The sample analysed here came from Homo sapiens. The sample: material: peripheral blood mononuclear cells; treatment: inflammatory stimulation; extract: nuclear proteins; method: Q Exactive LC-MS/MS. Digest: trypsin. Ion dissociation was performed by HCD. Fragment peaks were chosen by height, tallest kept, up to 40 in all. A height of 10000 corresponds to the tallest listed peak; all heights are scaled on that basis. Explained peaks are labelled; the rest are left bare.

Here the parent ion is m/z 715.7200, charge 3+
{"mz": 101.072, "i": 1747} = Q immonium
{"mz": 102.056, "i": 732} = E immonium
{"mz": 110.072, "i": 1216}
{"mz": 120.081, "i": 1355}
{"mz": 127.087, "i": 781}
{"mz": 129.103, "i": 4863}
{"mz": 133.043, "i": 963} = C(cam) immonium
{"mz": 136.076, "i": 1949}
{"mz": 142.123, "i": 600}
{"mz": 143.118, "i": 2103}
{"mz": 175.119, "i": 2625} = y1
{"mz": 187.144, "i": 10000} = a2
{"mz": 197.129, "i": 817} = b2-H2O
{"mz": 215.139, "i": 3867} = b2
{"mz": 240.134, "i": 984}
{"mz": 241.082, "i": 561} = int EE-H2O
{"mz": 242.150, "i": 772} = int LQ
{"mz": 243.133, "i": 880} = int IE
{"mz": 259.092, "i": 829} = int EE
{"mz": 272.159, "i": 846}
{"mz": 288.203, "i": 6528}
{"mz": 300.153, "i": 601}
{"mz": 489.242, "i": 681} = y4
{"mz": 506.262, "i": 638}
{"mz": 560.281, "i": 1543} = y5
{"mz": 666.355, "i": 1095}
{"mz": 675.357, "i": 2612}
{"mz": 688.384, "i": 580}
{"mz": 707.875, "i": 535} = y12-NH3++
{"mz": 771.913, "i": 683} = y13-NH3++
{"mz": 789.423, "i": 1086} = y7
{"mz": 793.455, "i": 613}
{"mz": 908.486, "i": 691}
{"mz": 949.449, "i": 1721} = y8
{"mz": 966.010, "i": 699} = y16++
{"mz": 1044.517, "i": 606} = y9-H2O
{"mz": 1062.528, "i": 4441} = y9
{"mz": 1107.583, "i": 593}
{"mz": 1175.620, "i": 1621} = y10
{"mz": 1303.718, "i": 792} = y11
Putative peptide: TIEELQQKILC(+57.02)TKAENAR
Conf.: 99%
Formula: C90H157N27O31S; Mass error: +5.7 ppm; Bond coverage: 9 of 17; Protein match: Keratin, type I cuticular Ha2 (KRT32, Q14532); Position in protein: 149-166; Taxon: Homo sapiens; Observed mass: 2144.138 Da